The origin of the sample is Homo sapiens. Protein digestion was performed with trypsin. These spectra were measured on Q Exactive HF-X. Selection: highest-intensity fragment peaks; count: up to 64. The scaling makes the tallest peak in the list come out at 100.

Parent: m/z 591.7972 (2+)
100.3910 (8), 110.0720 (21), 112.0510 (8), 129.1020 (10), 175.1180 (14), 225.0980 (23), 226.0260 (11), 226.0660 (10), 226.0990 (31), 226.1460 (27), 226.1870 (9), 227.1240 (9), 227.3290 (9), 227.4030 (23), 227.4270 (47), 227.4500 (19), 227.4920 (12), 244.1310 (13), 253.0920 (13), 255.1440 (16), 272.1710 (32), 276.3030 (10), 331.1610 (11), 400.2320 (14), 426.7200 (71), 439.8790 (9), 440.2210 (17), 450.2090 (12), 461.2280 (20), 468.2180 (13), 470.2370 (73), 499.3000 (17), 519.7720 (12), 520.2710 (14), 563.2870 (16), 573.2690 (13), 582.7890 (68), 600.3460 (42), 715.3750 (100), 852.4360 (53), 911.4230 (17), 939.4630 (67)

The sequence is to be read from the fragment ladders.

The precursor at m/z 591.7972 with charge 2+ has a neutral mass of 1181.580 Da.

y series, read from the C-terminus, starting from water plus a proton (19.018):
y1 175.1180: +156.1002 = R
y2 272.1710: +97.0530 = P
y3 400.2320: +128.0610 = Q
y4 499.3000: +99.0680 = V
y5 600.3460: +101.0460 = T
y6 715.3750: +115.0290 = D
y7 852.4360: +137.0610 = H
y8 939.4630: +87.0270 = S
MH+ minus the last y ion: 243.12 = a gap, perhaps D + K, or R + S

Beginning at a proton (1.007), read the b ions from the N-terminus:
b(n) 244.1310: +243.1237 = a gap, perhaps D + K, or R + S
b(n) 331.1610: +87.0300 = S
b(n) 468.2180: +137.0570 = H
b(n) 911.4230: +443.2050 = an unread stretch
What remains between the final b ion and the whole peptide (MH+, less water)? 253.15 = a gap, perhaps P + R

Together the steps give {243.1237}SHDTVQPR, with each open stretch written as its mass.

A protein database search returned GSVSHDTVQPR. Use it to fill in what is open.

243.1237: GSV, 243.122 by calculation
Total: 1181.579 Da calculated, 1181.580 Da from the precursor.

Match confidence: 99%
Ions assigned:
110.07 → immonium H
175.12 → y1
225.10 → int SH
244.13 → b3
253.09 → int HD
255.14 → y2-NH3
272.17 → y2
331.16 → b4
400.23 → y3
426.72 → y7++
450.21 → b5-H2O
461.23 → y8-H2O++
468.22 → b5
470.24 → y8++
499.30 → y4
519.77 → y9++
520.27 → y9++ isotope
563.29 → y10++
582.79 → p-H2O++
600.35 → y5
715.38 → y6
852.44 → y7
911.42 → b9
939.46 → y8